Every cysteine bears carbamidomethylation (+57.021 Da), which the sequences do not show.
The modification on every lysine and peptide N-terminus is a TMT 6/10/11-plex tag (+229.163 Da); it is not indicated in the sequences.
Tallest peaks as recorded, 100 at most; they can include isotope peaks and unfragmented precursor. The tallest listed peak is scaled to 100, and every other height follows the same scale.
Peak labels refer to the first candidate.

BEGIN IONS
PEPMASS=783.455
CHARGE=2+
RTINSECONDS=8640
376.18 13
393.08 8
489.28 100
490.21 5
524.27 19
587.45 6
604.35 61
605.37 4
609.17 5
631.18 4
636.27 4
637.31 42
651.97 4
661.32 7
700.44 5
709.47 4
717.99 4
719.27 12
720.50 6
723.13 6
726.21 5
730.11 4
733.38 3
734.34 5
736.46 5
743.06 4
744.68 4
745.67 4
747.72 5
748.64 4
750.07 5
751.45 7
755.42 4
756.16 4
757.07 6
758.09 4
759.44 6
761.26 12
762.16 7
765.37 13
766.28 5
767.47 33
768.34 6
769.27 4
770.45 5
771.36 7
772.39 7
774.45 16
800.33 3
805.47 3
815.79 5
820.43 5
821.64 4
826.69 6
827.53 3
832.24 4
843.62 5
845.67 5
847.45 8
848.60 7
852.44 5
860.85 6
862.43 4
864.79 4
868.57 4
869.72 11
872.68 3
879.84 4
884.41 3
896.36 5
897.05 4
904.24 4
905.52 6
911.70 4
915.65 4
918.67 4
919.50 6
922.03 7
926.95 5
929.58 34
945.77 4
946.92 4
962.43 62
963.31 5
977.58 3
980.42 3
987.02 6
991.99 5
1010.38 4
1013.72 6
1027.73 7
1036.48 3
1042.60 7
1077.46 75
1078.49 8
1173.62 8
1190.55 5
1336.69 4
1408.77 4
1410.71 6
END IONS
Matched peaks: 376.18 = y1, 489.28 = y2, 490.21 = y2 isotope, 524.27 = b2, 604.35 = y3, 605.37 = y3 isotope, 637.31 = b3, 719.27 = y4, 734.34 = b4, 774.45 = precursor-H2O++, 847.45 = b5, 929.58 = y6, 962.43 = b6, 963.31 = b6 isotope, 1042.60 = y7, 1077.46 = b7, 1078.49 = b7 isotope, 1173.62 = y8, 1190.55 = b8
Potential peptides:
#1 YMLPLDN(deam)LK - very strong
Mods: deamidation on N7
Calculated monoisotopic mass: 1564.8940 Da
Share of listed intensity explained: 53%
Bond coverage: 8 of 8
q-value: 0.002
Precursor neutral mass: 1564.895 Da

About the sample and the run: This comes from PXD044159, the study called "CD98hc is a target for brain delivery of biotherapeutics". The analysed material came from Homo sapiens. Proteins were proteolysed with trypsin. Fragmentation was carried out by CID, with Orbitrap Fusion as the instrument. Low-resolution MS/MS; allow 0.5 m/z on fragment masses.